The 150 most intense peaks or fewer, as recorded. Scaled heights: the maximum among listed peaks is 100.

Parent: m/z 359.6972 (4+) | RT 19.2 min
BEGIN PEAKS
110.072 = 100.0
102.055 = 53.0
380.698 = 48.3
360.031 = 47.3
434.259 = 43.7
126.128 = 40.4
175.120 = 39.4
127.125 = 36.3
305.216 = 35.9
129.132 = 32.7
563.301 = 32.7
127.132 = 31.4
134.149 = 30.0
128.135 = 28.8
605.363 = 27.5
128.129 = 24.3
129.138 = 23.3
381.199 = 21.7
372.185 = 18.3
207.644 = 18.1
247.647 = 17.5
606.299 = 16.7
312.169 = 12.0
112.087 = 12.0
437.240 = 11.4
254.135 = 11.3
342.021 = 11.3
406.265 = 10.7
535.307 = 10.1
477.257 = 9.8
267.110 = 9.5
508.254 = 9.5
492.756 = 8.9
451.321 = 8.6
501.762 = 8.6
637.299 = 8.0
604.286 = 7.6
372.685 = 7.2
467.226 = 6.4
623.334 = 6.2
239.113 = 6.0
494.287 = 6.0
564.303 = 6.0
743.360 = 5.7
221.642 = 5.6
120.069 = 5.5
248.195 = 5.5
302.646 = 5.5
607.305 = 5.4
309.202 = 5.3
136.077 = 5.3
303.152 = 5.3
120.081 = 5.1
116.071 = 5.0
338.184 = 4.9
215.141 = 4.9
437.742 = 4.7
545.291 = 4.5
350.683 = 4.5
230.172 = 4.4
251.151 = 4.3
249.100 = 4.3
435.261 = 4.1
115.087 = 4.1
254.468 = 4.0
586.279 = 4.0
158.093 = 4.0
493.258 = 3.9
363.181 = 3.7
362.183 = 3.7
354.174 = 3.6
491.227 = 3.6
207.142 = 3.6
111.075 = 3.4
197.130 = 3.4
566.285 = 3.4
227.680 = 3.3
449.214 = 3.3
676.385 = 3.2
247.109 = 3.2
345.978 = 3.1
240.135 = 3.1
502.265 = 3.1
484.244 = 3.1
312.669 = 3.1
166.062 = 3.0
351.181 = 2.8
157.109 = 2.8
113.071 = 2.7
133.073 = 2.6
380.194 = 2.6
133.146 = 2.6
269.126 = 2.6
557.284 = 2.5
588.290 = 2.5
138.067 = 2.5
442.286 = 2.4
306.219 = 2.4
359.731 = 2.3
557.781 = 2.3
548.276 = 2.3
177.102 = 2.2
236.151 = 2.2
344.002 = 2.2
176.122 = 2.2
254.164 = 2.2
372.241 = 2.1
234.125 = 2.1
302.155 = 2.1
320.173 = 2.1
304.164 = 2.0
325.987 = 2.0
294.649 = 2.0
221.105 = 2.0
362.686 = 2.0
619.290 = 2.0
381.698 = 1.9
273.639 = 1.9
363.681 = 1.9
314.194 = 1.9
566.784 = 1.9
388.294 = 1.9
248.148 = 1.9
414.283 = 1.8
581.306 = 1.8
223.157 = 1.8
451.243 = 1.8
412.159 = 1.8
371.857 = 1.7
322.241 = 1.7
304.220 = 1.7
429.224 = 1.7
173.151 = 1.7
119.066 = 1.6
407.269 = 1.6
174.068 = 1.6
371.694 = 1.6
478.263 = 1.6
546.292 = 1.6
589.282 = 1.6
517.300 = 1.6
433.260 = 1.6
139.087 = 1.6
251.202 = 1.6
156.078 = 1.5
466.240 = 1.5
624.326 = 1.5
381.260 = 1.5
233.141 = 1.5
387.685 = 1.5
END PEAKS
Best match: [+304.2071]-EEIHEYRR
Probability: 0.99
Modifications: a TMTpro tag on the N-terminus; Protein: Alpha-internexin (Ina, P46660); Location: 310-317; Species: Mus musculus; Precursor neutral mass: 1434.760 Da
Assigned peaks:
| m/z | ion |
|---|---|
| 175.120 | y1 |
| 494.287 | y3 |
| 247.647 | y3 2+ |
| 623.334 | y4 |
| 312.169 | y4 2+ |
| 380.698 | y5 2+ |
| 254.135 | y5 3+ |
| 437.240 | y6 2+ |
| 501.762 | y7 2+ |
| 434.259 | b1 |
| 563.301 | b2 |
| 676.385 | b3 |
| 157.109 | y1-H2O |
| 158.093 | y1-NH3 |
| 314.194 | y2-NH3 |
| 477.257 | y3-NH3 |
| 606.299 | y4-NH3 |
| 743.360 | y5-NH3 |
| 371.694 | y5-H2O 2+ |
| 372.185 | y5-NH3 2+ |
| 492.756 | y7-H2O 2+ |
| 545.291 | b2-H2O |
| 406.265 | a1 |
| 535.307 | a2 |
| 223.157 | int(IH-CO) |
| 239.113 | int(HE-CO) |
| 249.100 | int(HE-H2O) |
| 251.151 | int(IH) |
| 267.110 | int(HE) |
| 320.173 | int(YR) |
| 362.183 | int(EIH-H2O) |
| 380.194 | int(EIH) |
| 449.214 | int(EYR) |
| 586.279 | int(HEYR) |
| 102.055 | imm. E |
| 110.072 | imm. H |
| 112.087 | imm. R-NH3 |
| 136.077 | imm. Y |
| 305.216 | tag ion |
| 126.128 | reporter ion |
| 127.125 | reporter ion |
| 127.132 | reporter ion |
| 128.129 | reporter ion |
| 128.135 | reporter ion |
| 129.132 | reporter ion |
| 129.138 | reporter ion |
| 133.146 | reporter ion |
| 134.149 | reporter ion |
| 111.075 | imm. H 13C |
| 176.122 | y1 13C |
| 248.148 | y3 2+ 13C |
| 254.468 | y5 3+ 13C |
| 306.219 | tag ion 13C |
| 312.669 | y4 2+ 13C |
| 372.685 | y5-NH3 2+ 13C |
| 381.199 | y5 2+ 13C |
| 381.698 | y5 2+ 13C2 |
| 407.269 | a1 13C |
| 435.261 | b1 13C |
| 437.742 | y6 2+ 13C |
| 478.263 | y3-NH3 13C |
| 493.258 | y7-H2O 2+ 13C |
| 502.265 | y7 2+ 13C |
| 546.292 | b2-H2O 13C |
| 564.303 | b2 13C |
| 607.305 | y4-NH3 13C |

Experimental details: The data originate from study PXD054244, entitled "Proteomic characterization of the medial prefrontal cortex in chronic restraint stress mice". The analysed material came from Mus musculus. Sample details: material: medial prefrontal cortex. Enzyme: trypsin. Mass spectrometer: Orbitrap Fusion Lumos.